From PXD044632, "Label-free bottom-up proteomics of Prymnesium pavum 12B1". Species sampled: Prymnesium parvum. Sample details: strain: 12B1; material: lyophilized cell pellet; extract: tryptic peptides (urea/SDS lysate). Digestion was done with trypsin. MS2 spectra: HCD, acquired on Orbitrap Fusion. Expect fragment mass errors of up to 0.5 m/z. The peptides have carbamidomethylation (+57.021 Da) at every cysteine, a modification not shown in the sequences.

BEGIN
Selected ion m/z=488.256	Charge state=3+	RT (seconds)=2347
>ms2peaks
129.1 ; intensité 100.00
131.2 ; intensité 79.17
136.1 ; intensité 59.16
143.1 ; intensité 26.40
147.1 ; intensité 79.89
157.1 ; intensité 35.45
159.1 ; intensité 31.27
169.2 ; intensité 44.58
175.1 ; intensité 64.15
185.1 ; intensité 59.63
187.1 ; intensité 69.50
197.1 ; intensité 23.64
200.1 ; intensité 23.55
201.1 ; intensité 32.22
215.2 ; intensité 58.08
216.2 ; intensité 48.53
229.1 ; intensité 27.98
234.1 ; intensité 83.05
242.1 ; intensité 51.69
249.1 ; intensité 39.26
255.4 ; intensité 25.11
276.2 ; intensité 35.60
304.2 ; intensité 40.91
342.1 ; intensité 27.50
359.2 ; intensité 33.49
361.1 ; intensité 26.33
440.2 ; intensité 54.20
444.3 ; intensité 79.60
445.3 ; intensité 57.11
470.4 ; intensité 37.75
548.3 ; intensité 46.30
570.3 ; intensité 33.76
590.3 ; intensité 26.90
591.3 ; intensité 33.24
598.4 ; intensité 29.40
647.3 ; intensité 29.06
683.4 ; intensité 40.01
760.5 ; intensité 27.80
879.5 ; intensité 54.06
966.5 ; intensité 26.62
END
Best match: LQSAPSPVLHEER
Conf.: 99%
PTMs: none
Cleavages seen: 7 of 12
Order not fixed by the main ion series: L1-Q2, S3-P5, P7-V8, H10-E11
Fragment matches: 175.1 is y1, 440.2 is y7²⁺, 879.5 is y7, 242.1 is b2, 304.2 is y2, 683.4 is y5, 157.1 is y1-H2O, 570.3 is y4, 342.1 is y5²⁺, 966.5 is y8